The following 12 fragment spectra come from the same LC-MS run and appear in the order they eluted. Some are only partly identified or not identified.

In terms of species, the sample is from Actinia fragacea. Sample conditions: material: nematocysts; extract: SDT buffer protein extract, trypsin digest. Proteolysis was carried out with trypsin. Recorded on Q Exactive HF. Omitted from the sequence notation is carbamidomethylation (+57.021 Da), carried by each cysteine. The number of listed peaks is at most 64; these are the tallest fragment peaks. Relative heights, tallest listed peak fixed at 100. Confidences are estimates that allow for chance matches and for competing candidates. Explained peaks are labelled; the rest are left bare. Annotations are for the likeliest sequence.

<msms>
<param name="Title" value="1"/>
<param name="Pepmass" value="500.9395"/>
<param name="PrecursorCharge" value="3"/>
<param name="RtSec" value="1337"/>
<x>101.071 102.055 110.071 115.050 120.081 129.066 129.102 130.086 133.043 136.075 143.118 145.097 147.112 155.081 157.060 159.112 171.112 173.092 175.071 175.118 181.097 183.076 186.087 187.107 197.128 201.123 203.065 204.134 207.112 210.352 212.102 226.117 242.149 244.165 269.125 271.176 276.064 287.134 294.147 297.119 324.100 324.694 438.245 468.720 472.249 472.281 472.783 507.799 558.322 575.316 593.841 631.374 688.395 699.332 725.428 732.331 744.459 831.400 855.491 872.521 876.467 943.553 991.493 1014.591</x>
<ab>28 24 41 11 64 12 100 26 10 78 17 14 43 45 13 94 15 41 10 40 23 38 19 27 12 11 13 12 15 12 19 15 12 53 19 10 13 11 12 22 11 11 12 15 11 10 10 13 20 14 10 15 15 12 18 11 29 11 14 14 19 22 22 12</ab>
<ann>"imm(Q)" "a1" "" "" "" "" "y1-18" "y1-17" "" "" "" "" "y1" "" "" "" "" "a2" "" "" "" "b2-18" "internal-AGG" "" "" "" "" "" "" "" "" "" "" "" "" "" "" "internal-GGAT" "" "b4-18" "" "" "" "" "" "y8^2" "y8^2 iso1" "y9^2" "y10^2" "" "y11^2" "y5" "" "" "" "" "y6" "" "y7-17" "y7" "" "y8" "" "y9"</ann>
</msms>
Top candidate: EAGGATAAQLELNKK
Confidence in the match: 99%
Chemical formula: C63H109N19O23
Calculated monoisotopic mass: 1499.7944 Da
Precursor error: +1.5 ppm
Share of listed intensity explained: 36%
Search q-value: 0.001
Residues the ladder does not order: E1-G4, E11-K14

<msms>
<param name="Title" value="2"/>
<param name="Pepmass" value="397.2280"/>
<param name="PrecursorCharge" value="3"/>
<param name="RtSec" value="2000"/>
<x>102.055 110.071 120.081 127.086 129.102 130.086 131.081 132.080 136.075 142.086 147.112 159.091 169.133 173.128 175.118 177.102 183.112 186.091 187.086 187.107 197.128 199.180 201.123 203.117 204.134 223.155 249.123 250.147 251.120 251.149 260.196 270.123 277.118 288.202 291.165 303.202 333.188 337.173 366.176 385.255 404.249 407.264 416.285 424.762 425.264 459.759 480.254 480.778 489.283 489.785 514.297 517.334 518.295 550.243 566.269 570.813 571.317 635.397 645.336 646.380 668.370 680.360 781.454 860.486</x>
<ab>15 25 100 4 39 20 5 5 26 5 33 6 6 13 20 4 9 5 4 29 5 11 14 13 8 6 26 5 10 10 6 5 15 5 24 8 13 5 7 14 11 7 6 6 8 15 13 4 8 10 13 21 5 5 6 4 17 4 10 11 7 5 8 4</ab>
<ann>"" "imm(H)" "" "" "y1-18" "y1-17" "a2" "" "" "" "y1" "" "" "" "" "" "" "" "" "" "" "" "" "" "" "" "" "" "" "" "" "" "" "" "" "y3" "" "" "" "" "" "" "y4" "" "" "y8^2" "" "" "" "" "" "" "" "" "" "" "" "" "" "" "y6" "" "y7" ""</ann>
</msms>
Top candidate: ASLHLDHLGVK
Confidence in the match: 99%
Chemical formula: C53H88N16O15
Calculated monoisotopic mass: 1188.6615 Da
Precursor error: +0.6 ppm
Share of listed intensity explained: 21%
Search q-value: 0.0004
Residues the ladder does not order: A1-L3, D6-H7, G9-V10

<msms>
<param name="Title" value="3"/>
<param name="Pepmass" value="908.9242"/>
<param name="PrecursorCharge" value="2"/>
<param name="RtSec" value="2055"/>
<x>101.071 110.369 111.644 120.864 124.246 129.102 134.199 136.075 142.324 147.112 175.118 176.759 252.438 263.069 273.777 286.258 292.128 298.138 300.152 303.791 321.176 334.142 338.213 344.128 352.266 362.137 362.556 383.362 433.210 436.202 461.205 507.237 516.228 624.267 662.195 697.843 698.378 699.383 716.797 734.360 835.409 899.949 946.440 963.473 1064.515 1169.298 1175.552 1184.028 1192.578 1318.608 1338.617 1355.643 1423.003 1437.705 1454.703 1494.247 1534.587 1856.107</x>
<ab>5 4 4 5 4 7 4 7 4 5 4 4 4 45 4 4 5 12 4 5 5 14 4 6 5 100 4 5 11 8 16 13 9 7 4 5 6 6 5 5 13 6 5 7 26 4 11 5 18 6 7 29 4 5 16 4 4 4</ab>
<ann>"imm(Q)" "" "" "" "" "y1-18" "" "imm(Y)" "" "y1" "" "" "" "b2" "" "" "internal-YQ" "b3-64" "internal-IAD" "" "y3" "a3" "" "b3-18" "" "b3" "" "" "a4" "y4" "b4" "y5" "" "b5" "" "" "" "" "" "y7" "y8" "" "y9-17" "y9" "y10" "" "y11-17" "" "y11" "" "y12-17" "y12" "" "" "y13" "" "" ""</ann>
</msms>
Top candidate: M(+15.99)DVVYQTQTNIADSSK at M+1
Confidence in the match: 99%
Chemical formula: C75H122N20O30S
Calculated monoisotopic mass: 1814.8356 Da
Share of listed intensity explained: 74%
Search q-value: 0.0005
Residues the ladder does not order: M1-D2, N10-I11

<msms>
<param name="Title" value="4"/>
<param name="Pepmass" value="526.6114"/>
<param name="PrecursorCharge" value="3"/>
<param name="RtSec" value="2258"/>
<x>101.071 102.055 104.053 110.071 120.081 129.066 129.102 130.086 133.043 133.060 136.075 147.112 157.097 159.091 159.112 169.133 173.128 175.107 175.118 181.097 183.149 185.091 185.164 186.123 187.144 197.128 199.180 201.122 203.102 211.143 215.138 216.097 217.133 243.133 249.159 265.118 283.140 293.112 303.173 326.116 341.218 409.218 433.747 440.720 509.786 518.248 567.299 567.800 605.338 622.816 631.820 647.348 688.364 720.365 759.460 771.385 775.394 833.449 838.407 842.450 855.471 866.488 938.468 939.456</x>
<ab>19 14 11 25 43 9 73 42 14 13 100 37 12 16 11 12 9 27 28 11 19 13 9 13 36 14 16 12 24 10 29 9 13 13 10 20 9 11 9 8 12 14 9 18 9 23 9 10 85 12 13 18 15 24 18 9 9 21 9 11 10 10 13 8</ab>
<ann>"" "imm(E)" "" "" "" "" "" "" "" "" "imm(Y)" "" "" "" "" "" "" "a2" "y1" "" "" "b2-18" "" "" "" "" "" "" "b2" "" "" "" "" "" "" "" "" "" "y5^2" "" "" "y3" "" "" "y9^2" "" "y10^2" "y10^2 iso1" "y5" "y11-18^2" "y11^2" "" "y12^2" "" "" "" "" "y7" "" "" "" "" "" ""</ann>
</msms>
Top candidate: TTLEDGKVD(+14.02)PVAYR
Confidence in the match: 60%
Other contenders: TTLEDGK(+14.02)VDPVAYR, 15%
These differ only in where the modification sits.

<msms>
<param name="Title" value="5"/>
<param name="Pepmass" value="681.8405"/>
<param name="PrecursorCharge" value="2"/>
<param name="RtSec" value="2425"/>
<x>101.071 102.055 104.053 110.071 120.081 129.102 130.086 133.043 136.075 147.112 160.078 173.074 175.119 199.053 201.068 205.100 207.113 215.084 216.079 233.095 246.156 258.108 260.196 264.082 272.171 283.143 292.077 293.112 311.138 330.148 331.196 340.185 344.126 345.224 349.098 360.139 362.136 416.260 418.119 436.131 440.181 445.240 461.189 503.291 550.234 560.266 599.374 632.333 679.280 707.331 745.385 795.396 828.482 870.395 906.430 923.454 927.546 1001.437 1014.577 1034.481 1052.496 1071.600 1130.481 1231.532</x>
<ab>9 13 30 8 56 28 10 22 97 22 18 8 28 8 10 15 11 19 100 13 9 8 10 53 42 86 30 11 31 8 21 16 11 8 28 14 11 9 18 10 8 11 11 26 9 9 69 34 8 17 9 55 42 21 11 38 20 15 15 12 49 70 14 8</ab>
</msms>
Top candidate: no confident match

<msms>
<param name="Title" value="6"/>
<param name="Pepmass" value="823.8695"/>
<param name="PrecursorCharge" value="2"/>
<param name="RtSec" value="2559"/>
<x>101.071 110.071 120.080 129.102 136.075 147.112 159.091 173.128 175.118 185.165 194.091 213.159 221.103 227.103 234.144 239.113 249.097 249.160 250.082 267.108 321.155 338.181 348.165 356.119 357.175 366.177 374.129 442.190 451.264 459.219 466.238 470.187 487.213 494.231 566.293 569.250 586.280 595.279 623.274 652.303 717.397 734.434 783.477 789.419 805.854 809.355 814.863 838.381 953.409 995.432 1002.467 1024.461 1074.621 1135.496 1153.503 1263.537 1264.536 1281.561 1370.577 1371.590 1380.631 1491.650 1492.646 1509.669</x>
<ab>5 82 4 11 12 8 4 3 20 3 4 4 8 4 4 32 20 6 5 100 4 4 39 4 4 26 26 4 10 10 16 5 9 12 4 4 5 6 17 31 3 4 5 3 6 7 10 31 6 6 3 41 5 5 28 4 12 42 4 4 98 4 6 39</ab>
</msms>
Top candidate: unidentified

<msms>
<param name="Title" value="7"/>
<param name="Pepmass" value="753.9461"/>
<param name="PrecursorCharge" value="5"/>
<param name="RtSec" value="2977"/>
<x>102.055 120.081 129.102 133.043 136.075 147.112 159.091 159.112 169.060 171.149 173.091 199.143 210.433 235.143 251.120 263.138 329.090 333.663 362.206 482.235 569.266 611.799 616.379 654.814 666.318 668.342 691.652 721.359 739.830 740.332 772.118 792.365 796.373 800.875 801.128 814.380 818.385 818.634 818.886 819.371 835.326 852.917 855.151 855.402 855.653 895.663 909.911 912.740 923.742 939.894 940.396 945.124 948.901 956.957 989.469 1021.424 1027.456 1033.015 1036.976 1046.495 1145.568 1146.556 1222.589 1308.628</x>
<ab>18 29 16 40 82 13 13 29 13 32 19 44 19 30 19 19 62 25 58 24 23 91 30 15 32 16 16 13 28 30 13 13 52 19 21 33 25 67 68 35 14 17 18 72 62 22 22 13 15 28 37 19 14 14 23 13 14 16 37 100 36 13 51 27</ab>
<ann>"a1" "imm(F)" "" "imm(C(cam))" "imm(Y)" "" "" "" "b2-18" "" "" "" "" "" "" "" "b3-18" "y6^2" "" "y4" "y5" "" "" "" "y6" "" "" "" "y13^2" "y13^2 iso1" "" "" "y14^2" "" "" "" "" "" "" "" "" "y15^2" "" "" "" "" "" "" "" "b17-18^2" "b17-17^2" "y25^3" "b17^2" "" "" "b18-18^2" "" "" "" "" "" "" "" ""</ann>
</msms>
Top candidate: EGCFADNHNDNARPLANYLLNDRDPTNPSYSGR at M+2
Confidence in the match: 85%
Chemical formula: C157H235N51O56S
Calculated monoisotopic mass: 3762.6829 Da
Share of listed intensity explained: 30%
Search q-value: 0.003
Residues the ladder does not order: E1-H8, N9-N17, N21-N27, Y30-R33

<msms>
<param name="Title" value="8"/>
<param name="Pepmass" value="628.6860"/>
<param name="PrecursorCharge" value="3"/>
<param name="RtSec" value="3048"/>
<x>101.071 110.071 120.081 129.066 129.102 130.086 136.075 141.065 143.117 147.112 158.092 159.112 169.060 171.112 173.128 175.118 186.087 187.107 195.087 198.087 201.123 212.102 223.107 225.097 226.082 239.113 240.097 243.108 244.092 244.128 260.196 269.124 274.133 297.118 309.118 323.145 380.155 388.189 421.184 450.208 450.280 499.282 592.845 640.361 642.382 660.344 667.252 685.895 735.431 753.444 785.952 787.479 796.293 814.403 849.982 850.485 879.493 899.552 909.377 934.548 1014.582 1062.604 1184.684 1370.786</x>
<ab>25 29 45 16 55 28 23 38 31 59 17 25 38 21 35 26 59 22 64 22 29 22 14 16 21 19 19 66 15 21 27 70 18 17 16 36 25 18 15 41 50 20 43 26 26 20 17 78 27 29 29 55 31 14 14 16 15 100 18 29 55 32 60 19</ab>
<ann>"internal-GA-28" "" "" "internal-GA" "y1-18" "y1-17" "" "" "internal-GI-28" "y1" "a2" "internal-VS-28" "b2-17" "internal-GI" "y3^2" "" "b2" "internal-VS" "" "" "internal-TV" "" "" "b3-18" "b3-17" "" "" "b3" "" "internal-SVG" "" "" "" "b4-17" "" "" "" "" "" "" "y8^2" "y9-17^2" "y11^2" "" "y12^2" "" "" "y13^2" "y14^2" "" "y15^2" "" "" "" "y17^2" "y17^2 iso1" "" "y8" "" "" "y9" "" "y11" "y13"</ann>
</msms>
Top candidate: ANGATVSVGIDPSKVE(+14.02)VVK
Confidence in the match: 50%
Other contenders: ANGATVSVGIDPSK(+14.02)VEVVK, 15%
These differ only in where the modification sits.

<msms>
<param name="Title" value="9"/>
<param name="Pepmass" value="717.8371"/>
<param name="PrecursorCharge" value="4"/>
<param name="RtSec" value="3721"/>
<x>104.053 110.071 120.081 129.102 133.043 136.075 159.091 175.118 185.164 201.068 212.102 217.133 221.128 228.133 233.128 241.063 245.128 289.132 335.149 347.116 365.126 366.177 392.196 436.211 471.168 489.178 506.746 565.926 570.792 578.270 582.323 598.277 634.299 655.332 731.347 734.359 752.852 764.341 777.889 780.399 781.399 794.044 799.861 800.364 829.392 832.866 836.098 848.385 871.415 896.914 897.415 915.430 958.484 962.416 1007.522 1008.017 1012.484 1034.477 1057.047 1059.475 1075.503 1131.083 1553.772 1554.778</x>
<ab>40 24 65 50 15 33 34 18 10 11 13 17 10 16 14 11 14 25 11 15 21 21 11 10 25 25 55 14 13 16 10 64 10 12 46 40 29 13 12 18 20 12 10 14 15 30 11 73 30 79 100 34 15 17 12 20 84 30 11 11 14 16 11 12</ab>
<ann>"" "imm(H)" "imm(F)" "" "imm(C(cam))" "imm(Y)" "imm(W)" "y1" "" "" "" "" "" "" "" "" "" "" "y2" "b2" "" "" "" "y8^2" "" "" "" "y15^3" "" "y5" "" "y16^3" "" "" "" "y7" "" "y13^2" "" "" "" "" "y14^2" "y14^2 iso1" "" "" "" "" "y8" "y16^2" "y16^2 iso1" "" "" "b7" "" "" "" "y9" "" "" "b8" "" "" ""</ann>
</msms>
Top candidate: WCFKEPNLPPAGCYIYHGVSGVCR at M+1
Confidence in the match: 99%
Chemical formula: C129H187N35O34S3
Calculated monoisotopic mass: 2866.3142 Da
Share of listed intensity explained: 42%
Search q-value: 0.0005
Residues the ladder does not order: W1-C2, F3-N7, G12-I15, G18-V19, S20-V22

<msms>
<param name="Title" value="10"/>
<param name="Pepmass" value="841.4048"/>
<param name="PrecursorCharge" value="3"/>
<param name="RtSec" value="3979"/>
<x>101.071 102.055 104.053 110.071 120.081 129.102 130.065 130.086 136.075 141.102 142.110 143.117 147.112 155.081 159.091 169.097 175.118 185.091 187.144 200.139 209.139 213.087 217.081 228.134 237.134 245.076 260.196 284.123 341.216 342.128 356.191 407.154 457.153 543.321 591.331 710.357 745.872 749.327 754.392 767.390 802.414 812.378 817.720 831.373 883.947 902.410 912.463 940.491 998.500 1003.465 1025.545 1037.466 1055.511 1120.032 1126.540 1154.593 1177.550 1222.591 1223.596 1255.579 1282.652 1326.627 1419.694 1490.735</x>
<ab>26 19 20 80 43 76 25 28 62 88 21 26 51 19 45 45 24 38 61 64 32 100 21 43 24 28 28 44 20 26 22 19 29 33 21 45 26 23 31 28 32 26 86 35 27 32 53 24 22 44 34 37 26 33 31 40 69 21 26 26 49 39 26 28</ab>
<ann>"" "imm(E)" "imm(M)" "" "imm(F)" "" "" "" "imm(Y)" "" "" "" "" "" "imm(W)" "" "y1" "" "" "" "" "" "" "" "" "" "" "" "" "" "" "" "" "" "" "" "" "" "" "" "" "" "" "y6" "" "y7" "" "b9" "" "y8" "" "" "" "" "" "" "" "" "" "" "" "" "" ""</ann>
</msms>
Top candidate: KIAVGIDNESGM(+15.99)TWTAMNTYFR at M+1
Confidence in the match: 50%
Other contenders: KIAVGIDNESGMTW(+15.99)TAMNTYFR at M+1, 10%
These differ only in where the modification sits.

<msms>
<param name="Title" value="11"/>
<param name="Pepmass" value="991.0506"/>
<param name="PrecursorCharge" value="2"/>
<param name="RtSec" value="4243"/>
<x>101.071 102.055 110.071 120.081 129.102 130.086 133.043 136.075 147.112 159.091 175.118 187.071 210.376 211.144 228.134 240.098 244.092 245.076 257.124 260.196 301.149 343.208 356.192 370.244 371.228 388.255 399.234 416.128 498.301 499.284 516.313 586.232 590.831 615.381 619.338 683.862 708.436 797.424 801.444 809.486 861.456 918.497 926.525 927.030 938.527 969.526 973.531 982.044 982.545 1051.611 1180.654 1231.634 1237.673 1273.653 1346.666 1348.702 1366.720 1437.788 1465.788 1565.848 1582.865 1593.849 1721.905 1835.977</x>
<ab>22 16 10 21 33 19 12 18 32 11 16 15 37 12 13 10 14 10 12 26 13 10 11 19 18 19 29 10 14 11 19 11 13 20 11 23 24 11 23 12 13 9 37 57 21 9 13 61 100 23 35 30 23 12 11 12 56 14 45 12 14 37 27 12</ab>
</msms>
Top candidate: no peptide assigned

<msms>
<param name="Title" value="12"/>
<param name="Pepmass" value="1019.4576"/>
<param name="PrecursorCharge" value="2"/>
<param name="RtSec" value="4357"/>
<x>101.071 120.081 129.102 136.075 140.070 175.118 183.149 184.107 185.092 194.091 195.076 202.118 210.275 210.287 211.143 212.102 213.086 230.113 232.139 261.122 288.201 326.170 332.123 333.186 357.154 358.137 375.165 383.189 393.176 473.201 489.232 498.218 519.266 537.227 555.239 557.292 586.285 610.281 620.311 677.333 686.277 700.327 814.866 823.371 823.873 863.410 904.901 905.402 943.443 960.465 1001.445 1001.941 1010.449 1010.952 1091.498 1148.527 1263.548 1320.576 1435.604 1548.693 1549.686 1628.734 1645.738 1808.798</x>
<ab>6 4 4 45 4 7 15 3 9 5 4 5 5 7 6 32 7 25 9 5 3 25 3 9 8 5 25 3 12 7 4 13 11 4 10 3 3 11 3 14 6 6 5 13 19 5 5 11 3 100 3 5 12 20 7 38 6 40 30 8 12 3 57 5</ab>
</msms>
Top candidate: unassigned